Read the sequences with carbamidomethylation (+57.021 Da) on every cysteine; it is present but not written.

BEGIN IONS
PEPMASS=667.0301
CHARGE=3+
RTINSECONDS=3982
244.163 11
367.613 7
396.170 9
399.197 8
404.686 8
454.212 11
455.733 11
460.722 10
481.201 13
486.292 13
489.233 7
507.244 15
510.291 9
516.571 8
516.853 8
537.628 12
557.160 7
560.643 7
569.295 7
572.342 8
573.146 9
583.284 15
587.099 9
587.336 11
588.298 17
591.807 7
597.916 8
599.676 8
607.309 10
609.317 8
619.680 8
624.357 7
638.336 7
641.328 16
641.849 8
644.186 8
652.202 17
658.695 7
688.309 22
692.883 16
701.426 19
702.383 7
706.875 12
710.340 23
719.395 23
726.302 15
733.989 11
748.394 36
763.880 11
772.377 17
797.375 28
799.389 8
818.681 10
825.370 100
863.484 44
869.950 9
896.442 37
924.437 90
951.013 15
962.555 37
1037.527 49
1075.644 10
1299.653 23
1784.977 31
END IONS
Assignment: VDTKEDHVIVYLTEIPK (50%); else VDTKEDHVLVYLTEIPK (50%)
Precursor neutral mass: 1998.068 Da
Fragment assignments for the leading candidate: y2 (244.163), b8-NH3++ (454.212), int EDHV (481.201), y4 (486.292), int YLTE (507.244), y5 (587.336), b11-H2O++ (641.328), b6 (688.309), b12++ (706.875), b13-H2O++ (748.394), a7 (797.375), b7 (825.370), y7 (863.484), b15-NH3++ (869.950), a8 (896.442), b8 (924.437), y8 (962.555), b9 (1037.527), y9 (1075.644), b11 (1299.653), y15 (1784.977)

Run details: enzyme=trypsin. What were the spectra measured on? timsTOF Pro.